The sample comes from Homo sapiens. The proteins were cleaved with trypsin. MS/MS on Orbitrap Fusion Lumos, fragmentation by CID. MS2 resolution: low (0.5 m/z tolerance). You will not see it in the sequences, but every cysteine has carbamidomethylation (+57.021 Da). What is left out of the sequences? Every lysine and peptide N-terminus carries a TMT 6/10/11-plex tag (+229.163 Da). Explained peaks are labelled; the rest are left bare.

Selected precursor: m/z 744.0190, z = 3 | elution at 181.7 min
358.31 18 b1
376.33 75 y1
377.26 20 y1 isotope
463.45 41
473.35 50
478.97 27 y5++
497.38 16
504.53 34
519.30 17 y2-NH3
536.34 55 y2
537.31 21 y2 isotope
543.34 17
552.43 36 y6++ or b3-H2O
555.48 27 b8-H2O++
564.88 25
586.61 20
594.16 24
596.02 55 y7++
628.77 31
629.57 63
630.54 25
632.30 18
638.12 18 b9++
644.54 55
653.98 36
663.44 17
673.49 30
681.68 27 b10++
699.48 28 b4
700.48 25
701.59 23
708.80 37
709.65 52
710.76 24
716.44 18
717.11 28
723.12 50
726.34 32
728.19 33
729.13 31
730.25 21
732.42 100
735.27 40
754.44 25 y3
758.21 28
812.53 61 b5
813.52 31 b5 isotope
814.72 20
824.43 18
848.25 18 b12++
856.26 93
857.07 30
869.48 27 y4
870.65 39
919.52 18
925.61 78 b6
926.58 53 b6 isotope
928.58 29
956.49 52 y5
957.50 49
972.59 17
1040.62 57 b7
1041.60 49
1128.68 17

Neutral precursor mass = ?
M = (m/z − 1.00728) × 3 = 2229.035 Da.

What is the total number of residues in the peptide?
14 residues in total.

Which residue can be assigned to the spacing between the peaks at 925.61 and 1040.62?
The separation is 115.01, consistent with aspartate (D) at residue mass 115.03.

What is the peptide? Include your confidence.
QPDELLDSM[Oxidation]SDW[Dioxidation]CK [0.90]

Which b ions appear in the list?
b1, b4, b5, b6, b7, b9, b10 and b12.